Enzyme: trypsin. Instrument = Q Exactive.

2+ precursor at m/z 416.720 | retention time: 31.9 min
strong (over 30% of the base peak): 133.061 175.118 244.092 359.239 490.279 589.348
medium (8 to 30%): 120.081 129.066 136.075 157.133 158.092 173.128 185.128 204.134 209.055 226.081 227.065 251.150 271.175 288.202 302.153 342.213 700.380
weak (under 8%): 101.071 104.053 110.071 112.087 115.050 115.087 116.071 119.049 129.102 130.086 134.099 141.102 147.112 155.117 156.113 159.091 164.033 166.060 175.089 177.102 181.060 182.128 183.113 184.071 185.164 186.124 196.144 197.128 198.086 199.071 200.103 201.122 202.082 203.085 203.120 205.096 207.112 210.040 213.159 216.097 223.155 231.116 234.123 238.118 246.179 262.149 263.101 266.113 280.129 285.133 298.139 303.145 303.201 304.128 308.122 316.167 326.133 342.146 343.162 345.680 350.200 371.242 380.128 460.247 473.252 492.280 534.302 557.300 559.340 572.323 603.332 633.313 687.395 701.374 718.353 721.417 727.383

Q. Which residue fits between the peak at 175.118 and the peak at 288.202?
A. The interval measures 113.084 and matches leucine or isoleucine (L/I), residue mass 113.084.

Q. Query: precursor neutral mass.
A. 831.425 Da [(m/z − 1.00728) × 2].

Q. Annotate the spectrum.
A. 175.12: y1 +R, 288.20: y2 +L, 359.24: y3 +A, 490.28: y4 +M, 589.35: y5 +V, 244.09: b2 +DQ, 343.16: b3 +V, 158.09: y1-NH3, 271.18: y2-NH3, 342.21: y3-NH3, 473.25: y4-NH3, 572.32: y5-NH3, 700.38: y6-NH3, 226.08: b2-H2O, 227.07: b2-NH3, 326.13: b3-NH3, 216.10: a2, 157.13: internal-AL-CO, 175.09: internal-MA-CO, 185.13: internal-AL, 203.09: internal-MA, 203.12: internal-VM-CO, 231.12: internal-VM, 302.15: internal-VMA, 316.17: internal-MAL, 101.07: Q immonium, 104.05: M immonium, 112.09: R-NH3 immonium

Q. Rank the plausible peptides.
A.
1. DQVMALR, probability 0.99